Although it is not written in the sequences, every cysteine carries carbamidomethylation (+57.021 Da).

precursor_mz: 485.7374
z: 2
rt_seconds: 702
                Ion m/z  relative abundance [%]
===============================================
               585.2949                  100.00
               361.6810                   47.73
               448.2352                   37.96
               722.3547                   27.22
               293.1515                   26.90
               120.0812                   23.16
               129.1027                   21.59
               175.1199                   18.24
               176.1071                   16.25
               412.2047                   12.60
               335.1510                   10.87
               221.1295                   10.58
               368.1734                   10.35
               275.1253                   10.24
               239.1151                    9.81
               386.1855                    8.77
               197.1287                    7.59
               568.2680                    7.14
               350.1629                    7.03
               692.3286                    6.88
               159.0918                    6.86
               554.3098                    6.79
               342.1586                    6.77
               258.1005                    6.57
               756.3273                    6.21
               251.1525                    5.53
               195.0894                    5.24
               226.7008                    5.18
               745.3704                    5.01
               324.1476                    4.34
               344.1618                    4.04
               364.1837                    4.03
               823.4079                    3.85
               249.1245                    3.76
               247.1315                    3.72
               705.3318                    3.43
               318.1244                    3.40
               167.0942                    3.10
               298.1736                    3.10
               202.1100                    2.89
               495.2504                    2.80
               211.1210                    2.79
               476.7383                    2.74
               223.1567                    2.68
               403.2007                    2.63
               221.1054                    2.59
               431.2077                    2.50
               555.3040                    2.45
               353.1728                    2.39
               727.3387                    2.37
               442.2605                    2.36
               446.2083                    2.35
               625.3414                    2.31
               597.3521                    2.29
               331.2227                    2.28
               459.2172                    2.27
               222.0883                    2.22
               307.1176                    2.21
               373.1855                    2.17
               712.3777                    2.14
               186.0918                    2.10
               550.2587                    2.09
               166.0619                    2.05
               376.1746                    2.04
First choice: FTHHLCR - 0.99
Formula: C42H63N15O10S | Mass error: -0.1 ppm | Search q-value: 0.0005 | Species: Homo sapiens | Residues the ladder does not order: none
Peak identities:
mz,ion
175.1199,y1
335.1510,y2
448.2352,y3
585.2949,y4
293.1515,y4^2
722.3547,y5
361.6810,y5^2
823.4079,y6
412.2047,y6^2
249.1245,b2
386.1855,b3
318.1244,y2-NH3
431.2077,y3-NH3
568.2680,y4-NH3
705.3318,y5-NH3
403.2007,y6-H2O^2
368.1734,b3-H2O
221.1295,a2
476.7383,p-H2O^2
211.1210,internal TH-CO
221.1054,internal TH-H2O
223.1567,internal HL-CO
239.1151,internal TH
247.1315,internal HH-CO
251.1525,internal HL
275.1253,internal HH
376.1746,internal THH
120.0812,F immonium

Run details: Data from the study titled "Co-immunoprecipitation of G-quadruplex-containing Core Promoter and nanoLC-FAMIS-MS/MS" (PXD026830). Origin (species): Homo sapiens. Experimental condition: strain: HEK293T; material: nuclear extract; extract: pull-down with biotinylated G4-containing core promoter DNA; treatment: vehicle (DMSO). Enzymatic digestion was performed using trypsin. Measured on Orbitrap Exploris 480 (HCD).